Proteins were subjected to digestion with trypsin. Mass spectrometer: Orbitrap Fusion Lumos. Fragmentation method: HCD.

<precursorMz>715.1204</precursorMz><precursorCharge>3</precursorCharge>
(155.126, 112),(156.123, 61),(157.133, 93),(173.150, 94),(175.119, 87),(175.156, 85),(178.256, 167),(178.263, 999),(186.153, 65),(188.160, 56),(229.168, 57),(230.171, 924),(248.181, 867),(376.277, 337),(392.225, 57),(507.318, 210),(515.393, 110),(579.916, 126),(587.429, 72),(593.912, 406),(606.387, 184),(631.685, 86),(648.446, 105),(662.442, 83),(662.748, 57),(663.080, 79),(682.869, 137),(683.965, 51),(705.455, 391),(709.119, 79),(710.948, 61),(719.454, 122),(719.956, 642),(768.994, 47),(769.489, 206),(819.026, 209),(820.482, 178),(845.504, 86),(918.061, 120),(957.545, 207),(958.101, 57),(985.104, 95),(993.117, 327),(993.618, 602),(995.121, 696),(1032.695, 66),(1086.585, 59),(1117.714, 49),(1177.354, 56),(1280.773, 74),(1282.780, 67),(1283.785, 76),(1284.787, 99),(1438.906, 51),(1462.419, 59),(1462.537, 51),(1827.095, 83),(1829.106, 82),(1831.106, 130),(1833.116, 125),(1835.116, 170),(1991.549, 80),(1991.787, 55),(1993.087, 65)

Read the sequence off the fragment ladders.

The uncharged mass of the precursor at m/z 715.1204 (3+) is 2142.339 Da.

y series | from C-terminus | start H2O + H+ (19.018):
y1 376.277: +357.259 = K(+229.16)
y2 507.318: +131.041 = M
y3 606.387: +99.069 = V
y4 705.455: +99.068 = V
y5 820.482: +115.027 = D
y6 957.545: +137.063 = H
y7 1086.585: +129.040 = E
How far from the last y ion to MH+? 1056.76 = a gap (residues unknown)

Series: b; read from: N-terminus; start: a proton (1.007):
b1 587.429: +586.422 = K(+229.16) with the terminal +229.16
b(n) 1438.906: +851.477 = a gap (residues unknown)

From b 587.429, y 1086.585 and the neutral mass: 470.34 = a gap that fits K(+229.16) + L/I (order open)

So far the sequence reads [TMT6plex]-K[TMT6plex][470.34 Da]EHDVVMK[TMT6plex], with masses in place of the unread parts.

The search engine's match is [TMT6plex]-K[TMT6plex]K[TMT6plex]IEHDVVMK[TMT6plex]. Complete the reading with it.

K[TMT6plex]I accounts for the 470.34 gap (calc. 470.342).
Peptide mass: 2142.337 Da (calculated).

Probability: 0.99
Identified fragments: intact tag 230.171, y1 376.277, y2 507.318, b1 587.429, b4++ 593.912, y3 606.387, b5++ 662.442, y4 705.455, prec-H2O+++ 709.119, b6-H2O++ 710.948, b6++ 719.956, b7++ 769.489, b8++ 819.026, y5 820.482, y6 957.545, y7 1086.585, b6 1438.906